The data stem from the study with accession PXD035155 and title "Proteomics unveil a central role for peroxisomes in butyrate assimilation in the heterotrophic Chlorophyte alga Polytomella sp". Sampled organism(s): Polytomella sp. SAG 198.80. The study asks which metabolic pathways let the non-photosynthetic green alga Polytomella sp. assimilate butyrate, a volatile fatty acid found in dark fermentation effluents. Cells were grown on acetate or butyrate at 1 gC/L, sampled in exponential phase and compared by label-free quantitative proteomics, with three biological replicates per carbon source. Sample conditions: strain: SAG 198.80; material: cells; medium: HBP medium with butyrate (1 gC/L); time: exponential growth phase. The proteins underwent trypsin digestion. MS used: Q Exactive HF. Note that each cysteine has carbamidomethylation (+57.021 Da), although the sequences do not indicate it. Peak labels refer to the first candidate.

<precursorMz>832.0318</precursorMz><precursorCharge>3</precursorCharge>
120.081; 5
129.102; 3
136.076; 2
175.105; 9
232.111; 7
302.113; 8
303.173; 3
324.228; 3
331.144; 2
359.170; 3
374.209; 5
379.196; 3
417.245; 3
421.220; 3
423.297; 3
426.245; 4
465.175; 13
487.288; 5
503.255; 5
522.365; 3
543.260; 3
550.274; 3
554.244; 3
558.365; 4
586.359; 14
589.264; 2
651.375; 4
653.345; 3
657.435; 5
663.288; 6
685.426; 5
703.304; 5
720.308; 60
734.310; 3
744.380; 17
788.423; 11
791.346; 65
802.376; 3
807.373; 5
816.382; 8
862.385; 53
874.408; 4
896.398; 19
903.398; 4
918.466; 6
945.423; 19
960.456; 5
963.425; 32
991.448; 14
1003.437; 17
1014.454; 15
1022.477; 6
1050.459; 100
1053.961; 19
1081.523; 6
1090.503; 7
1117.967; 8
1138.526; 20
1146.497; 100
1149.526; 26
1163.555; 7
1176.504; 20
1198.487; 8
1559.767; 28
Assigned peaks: y3 = 303.173; y5 = 503.255; y6 = 663.288; y7 = 720.308; y8 = 791.346; y9 = 862.385; y10 = 963.425; y11 = 1050.459; y12 = 1149.526; y17^2+ = 896.398; y19^2+ = 1003.437; y20^2+ = 1053.961; y23^2+ = 1146.497; b8 = 703.304; b9 = 816.382; b12 = 1198.487; y10-H2O = 945.423; a3 = 232.111; immonium F = 120.081
Possible peptides:
- AMGGATDVIECAFVSTAAGCAEGAR + a sodium ion in place of a proton (+21.982 Da) (site open), fairly confident, 90%
Protein match: Malate dehydrogenase (PPAR00522_LOCUS4260, A0A6U0UL10)